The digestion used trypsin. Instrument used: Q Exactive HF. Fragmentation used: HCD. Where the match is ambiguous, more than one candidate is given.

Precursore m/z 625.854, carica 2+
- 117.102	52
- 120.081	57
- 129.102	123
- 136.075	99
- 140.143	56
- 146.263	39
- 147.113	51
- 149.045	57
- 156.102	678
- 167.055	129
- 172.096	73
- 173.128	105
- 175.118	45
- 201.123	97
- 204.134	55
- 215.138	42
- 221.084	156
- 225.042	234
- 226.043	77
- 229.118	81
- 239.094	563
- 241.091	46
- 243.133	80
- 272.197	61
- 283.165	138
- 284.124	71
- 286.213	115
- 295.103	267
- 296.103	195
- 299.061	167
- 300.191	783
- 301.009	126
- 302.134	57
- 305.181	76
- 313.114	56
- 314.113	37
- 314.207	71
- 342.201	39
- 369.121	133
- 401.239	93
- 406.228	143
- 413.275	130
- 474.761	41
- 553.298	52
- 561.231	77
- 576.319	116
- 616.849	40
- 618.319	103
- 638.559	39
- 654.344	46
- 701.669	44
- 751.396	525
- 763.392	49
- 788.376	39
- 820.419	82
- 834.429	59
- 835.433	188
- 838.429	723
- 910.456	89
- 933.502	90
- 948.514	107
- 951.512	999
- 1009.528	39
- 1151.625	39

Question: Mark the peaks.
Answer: 120.081: immonium F | 129.102: y1-H2O | 147.113: y1 | 173.128: internal LS-CO | 201.123: internal LS | 204.134: y2 | 272.197: a2 | 283.165: b2-NH3 | 286.213: internal K[Lactyl]L-CO | 300.191: b2 | 305.181: y3 | 314.207: internal K[Lactyl]L | 401.239: internal K[Lactyl]LS | 406.228: y4 | 413.275: b3 | 553.298: y5 | 576.319: y10 2+ | 616.849: p-H2O 2+ | 654.344: y6 | 751.396: y7 | 820.419: y8-H2O | 838.429: y8 | 933.502: y9-H2O | 951.512: y9 | 1151.625: y10

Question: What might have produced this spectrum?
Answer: VK[Lactyl]LSPTFTTGK
Confidence in the match: 0.90

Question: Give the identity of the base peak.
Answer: The peak at m/z 951.512 is the ion y9, which here means the last 9 residues (LSPTFTTGK), charge 1+.